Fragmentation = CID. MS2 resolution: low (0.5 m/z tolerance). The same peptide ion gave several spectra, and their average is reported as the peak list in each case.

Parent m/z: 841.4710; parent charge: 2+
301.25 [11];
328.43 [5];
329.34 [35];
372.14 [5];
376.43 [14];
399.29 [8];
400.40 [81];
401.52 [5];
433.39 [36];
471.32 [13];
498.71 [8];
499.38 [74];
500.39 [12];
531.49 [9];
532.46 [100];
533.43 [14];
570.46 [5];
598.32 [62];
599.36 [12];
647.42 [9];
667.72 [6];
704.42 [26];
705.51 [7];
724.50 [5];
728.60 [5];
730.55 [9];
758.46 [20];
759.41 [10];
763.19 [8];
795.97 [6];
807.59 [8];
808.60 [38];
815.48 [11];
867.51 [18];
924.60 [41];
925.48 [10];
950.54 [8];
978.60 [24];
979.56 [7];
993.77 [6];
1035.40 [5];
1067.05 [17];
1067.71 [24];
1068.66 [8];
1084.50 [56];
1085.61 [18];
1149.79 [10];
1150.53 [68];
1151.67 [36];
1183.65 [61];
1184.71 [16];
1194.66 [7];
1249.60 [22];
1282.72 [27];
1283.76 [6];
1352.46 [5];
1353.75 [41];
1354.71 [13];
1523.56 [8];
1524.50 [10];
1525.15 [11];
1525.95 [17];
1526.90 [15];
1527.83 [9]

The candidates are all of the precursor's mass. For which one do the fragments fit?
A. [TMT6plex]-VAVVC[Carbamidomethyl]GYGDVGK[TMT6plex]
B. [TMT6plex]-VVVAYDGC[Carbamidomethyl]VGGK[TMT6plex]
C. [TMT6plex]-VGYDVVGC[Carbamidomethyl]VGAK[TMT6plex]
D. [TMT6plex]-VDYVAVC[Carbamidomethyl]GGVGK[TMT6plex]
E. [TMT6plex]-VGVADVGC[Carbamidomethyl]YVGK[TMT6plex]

[TMT6plex]-VAVVC[Carbamidomethyl]GYGDVGK[TMT6plex], labeled A. Matched b and y fragment ions: 21 for A, 7 for B, 4 for C, 7 for D and 8 for E.

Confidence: 0.99
Ion assignments: 301.25 -> a1, 329.34 -> b1, 376.43 -> y1, 400.40 -> b2, 401.52 -> b2 M+1, 433.39 -> y2, 471.32 -> a3, 499.38 -> b3, 500.39 -> b3 M+1, 532.46 -> y3, 533.43 -> y3 M+1, 570.46 -> a4, 598.32 -> b4, 599.36 -> b4 M+1, 647.42 -> y4, 704.42 -> y5, 705.51 -> y5 M+1, 730.55 -> a5, 758.46 -> b5, 759.41 -> b5 M+1, 815.48 -> b6, 867.51 -> y6, 924.60 -> y7, 925.48 -> y7 M+1, 950.54 -> a7, 978.60 -> b7, 979.56 -> b7 M+1, 1084.50 -> y8, 1085.61 -> y8 M+1, 1150.53 -> b9, 1151.67 -> b9 M+1, 1183.65 -> y9, 1184.71 -> y9 M+1, 1249.60 -> b10, 1282.72 -> y10, 1283.76 -> y10 M+1, 1353.75 -> y11, 1354.71 -> y11 M+1